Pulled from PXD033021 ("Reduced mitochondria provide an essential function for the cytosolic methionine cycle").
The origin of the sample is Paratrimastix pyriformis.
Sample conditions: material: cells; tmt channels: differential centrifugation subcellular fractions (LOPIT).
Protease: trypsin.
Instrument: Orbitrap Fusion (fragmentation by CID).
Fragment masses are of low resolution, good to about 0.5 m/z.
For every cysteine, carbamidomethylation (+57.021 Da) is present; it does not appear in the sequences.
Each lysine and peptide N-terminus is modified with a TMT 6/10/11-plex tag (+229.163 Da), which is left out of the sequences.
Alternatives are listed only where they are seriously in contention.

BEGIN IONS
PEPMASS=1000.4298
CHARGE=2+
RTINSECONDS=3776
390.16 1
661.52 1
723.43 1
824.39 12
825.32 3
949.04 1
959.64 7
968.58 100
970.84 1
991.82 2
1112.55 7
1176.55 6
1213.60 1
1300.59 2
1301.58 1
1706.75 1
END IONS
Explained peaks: 390.16 b1, 723.43 y6, 824.39 y7, 825.32 y7 13C, 1176.55 b7, 1213.60 y10, 1300.59 y11, 1301.58 y11 13C
Likeliest peptide: CYM(+15.99)SCNDTGYQSIR
Certainty: good, 90%
Modified residues: oxidation on M3
Calculated monoisotopic mass: 1998.8437 Da
Precursor mass error: +0.7 ppm
Share of listed intensity explained: 19%
Cleavages seen: 5 of 13
Taxon: Paratrimastix pyriformis